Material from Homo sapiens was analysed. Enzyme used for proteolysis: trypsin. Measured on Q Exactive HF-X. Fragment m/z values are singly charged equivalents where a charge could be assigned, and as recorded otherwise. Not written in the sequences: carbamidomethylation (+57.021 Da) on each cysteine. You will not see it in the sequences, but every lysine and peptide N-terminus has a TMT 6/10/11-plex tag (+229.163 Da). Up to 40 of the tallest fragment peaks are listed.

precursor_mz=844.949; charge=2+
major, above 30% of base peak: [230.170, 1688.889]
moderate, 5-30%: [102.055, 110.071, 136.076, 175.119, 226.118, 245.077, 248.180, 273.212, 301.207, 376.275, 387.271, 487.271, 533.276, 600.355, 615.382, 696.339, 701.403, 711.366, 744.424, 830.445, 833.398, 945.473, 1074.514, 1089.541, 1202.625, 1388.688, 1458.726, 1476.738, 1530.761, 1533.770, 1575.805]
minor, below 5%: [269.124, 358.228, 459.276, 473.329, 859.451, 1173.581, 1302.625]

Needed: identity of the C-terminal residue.
Leucine or isoleucine, symbol L/I.

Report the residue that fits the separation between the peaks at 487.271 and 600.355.
The gap is 113.084, which matches leucine or isoleucine (L/I), residue mass 113.084.

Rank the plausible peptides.
AGELTEDEVERVI
P(correct): 99%

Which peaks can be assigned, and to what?
imm. E (102.055), cleaved tag (230.170), a1 (273.212), b1 (301.207), b2 (358.228), y3 (387.271), a3 (459.276), b3 (487.271), b4 (600.355), y5 (615.382), b5 (701.403), y6 (744.424), b6 (830.445), y7 (859.451), b7 (945.473), b8 (1074.514), y9 (1089.541), b9 (1173.581), y10 (1202.625), b10 (1302.625), y12 (1388.688), b11 (1458.726), p (1688.889)

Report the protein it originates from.
Small ribosomal subunit protein uS13 (RPS18, P62269), residues 56 to 68.

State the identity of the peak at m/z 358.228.
m/z: 358.228 | Ion: b2 | Description: the first 2 residues (AG), charge 1+